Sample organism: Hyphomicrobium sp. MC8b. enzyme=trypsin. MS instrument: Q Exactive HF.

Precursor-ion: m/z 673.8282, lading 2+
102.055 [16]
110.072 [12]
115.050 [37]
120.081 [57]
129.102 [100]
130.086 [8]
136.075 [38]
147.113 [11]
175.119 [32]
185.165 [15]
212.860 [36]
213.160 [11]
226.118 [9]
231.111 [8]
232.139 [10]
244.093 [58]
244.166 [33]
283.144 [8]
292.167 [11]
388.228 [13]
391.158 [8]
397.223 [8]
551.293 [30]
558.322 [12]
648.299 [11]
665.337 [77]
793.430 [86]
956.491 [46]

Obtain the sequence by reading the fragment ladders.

The 2+ precursor at m/z 673.8282 corresponds to a neutral mass of 1345.642 Da.

y series read C-terminus first; origin at water plus a proton (19.018):
y1 175.119: +156.101 = R
y2 232.139: +57.020 = G
y? 388.228: +156.089 = perhaps R, or G + V (order unknown)
y? 551.293: +163.065 = Y
y? 665.337: +114.044 = N
y? 793.430: +128.093 = K
y? 956.491: +163.061 = Y
From the last y ion to the intact peptide (MH+): 390.16 = a stretch that the mass alone does not identify

b series, read from the N-terminus, starting from a proton (1.007):
b? 115.050: +114.043 = perhaps N, or G + G
b? 244.093: +129.043 = E
b? 391.158: +147.065 = F

So far the sequence reads [114.043 Da]EFYKNY[156.089 Da]GR, with masses in place of the unread parts.

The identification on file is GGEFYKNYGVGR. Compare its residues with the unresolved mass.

The gap of 114.043 is GG, calculated 114.043.
The gap of 156.089 is GV, calculated 156.090.
Total: 1345.641 Da calculated, 1345.642 Da from the precursor.

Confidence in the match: confident, 99%
Ion assignments: 175.119 y1 +R, 232.139 y2 +G, 388.228 y4 +GV, 551.293 y5 +Y, 665.337 y6 +N, 793.430 y7 +K, 397.223 y7²⁺, 956.491 y8 +Y, 115.050 b2 +GG, 244.093 b3 +E, 391.158 b4 +F, 648.299 y6-NH3, 292.167 internal YK, 102.055 immonium E, 120.081 immonium F, 136.075 immonium Y